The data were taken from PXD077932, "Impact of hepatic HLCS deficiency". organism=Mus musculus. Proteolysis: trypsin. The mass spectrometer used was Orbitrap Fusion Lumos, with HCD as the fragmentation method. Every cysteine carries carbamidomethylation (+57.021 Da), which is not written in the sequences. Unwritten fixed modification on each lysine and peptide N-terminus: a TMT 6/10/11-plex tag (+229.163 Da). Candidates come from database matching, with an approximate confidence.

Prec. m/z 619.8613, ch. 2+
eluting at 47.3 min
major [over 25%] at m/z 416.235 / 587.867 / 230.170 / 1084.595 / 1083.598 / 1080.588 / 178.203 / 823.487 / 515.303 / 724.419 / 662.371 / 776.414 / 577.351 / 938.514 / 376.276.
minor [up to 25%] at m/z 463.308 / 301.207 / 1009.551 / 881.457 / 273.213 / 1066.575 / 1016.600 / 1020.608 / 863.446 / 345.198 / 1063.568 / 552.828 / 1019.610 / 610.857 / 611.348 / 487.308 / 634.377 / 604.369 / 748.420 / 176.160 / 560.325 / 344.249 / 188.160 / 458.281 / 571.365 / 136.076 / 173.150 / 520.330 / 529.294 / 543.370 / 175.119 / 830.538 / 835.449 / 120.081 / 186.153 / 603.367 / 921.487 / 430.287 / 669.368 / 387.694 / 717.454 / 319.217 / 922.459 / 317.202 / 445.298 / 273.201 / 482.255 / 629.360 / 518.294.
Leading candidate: ADVFNSK
Match confidence: 0.99
Modified residues: only the fixed ones
Chemical formula: C50[13C]8H93N11[15N]2O16
Matched intensity: 48%
Cleavages seen: 6 of 6
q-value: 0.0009
Precursor neutral mass: 1237.708 Da
Fragment matches: 376.276 y1 +K | 463.308 y2 +S | 577.351 y3 +N | 724.419 y4 +F | 823.487 y5 +V | 938.514 y6 +D | 301.207 b1 +A | 416.235 b2 +D | 515.303 b3 +V | 662.371 b4 +F | 776.414 b5 +N | 863.446 b6 +S | 445.298 y2-H2O | 560.325 y3-NH3 | 921.487 y6-NH3 | 273.213 a1 | 487.308 a3 | 634.377 a4 | 748.420 a5 | 835.449 a6 | 610.857 precursor-H2O^2 | 611.348 precursor-NH3^2 | 120.081 F immonium | 230.170 cleaved tag